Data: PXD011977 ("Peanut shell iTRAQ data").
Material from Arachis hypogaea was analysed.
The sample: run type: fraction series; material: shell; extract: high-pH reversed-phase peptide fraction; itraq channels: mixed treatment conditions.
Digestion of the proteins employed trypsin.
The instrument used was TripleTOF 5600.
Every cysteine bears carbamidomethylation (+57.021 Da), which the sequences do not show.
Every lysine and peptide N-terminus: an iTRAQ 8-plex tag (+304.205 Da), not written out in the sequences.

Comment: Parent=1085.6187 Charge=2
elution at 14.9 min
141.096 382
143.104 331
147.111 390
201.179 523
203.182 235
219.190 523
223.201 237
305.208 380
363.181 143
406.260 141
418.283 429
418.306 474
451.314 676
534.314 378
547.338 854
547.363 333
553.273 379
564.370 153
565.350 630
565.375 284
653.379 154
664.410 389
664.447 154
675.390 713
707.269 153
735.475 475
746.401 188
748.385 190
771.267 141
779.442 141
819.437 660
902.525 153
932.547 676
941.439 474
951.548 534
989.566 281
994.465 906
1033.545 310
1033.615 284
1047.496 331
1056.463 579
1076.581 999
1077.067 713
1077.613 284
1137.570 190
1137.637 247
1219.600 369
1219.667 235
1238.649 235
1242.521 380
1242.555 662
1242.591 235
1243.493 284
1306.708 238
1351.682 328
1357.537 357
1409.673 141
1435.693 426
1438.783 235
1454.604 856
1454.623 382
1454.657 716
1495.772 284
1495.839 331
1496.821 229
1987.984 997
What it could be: {"LEQGSLTGESEAVNK": "99%"}
Modified residues: only the fixed ones; Monoisotopic mass: 2169.1739 Da; Mass error: +22.6 ppm; Explained intensity: 31%; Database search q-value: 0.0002; Measured neutral mass: 2169.223 Da; Order not fixed by the main ion series: L1-E2, T7-E9, S10-E11, A12-V13
Fragment ions: 451.314 -> y(1), 547.338 -> b(2), 565.350 -> y(2), 675.390 -> b(3), 735.475 -> y(4), 748.385 -> y(12)^2, 819.437 -> b(5), 932.547 -> b(6), 951.548 -> y(6), 1076.581 -> p-H2O^2, 1077.067 -> p-NH3^2, 1219.667 -> b(9), 1238.649 -> y(9), 1438.783 -> y(11), 1495.772 -> y(12)